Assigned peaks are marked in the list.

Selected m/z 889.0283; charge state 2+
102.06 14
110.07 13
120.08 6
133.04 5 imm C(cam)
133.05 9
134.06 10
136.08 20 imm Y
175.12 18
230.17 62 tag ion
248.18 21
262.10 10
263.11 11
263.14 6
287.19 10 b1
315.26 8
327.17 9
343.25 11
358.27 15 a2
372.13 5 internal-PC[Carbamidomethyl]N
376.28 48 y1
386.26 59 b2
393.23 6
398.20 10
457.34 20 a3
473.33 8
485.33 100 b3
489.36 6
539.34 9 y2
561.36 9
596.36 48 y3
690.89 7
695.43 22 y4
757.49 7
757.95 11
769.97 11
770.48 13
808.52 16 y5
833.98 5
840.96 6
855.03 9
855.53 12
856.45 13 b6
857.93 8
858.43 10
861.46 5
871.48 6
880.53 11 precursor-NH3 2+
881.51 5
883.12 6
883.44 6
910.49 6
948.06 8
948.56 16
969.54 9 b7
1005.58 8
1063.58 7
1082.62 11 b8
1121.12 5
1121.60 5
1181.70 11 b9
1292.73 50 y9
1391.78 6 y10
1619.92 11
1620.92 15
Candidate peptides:
  [TMT6plex]-GVVPC[Carbamidomethyl]NILVGYK[TMT6plex] - 99%
Mods: a TMT 6/10/11-plex tag on the N-terminus, carbamidomethylation on C5 and a TMT 6/10/11-plex tag on K12
Formula: C76[13C]8H139N17[15N]2O20S
Mass error: +2.6 ppm
Share of listed intensity explained: 58%
Bond coverage: 9 of 11
Precursor neutral mass: 1776.042 Da
Residues whose order the peaks leave open: P4-N6

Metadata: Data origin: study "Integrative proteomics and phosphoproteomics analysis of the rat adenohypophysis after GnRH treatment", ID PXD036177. The analysed material came from Rattus norvegicus. Sample conditions: material: adenohypophysis; multiplexed conditions: negative control and GnRH (gonadorelin) treated. Enzyme: trypsin. The instrument in this experiment was Q Exactive HF; ions were fragmented by HCD.